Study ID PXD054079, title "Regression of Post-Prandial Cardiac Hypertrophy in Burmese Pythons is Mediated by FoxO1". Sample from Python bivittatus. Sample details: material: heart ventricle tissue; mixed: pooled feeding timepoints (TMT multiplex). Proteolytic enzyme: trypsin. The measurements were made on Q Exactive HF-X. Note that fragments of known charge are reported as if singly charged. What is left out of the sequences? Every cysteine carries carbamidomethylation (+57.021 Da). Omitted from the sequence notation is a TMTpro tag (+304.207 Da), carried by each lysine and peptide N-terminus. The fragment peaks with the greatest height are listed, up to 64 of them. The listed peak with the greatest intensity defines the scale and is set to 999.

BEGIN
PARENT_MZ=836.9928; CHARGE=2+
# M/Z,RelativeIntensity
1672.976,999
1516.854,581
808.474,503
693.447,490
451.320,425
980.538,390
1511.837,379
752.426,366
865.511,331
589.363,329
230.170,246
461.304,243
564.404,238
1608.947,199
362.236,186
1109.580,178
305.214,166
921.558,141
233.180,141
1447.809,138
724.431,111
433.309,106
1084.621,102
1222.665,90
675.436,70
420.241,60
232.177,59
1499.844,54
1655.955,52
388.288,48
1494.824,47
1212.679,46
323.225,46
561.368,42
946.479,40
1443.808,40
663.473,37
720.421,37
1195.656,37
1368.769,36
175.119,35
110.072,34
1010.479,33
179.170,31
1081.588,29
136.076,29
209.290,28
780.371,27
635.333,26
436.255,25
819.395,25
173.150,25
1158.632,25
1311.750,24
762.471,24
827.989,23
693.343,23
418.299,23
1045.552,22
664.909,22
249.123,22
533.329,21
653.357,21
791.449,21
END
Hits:
* GVQYLN[Deamidated]EIK, probability 99%
Modified residues: deamidation on N6; Mass error: +1.1 ppm; Explained intensity: 68%; Measured neutral mass: 1671.971 Da; Stretches of unproven order: none
Fragment ions: 136.076 (imm. Y), 305.214 (cleaved tag), 362.236 (b(1)), 433.309 (a(2)), 451.320 (y(1)), 461.304 (b(2)), 561.368 (a(3)), 564.404 (y(2)), 589.363 (b(3)), 675.436 (y(3)-H2O), 693.447 (y(3)), 724.431 (a(4)), 752.426 (b(4)), 791.449 (y(4)-NH3), 808.474 (y(4)), 827.989 (parent-H2O++), 865.511 (b(5)), 921.558 (y(5)), 980.538 (b(6)), 1081.588 (a(7)), 1084.621 (y(6)), 1109.580 (b(7)), 1195.656 (y(7)-NH3), 1212.679 (y(7)), 1222.665 (b(8)), 1311.750 (y(8)), 1672.976 (parent)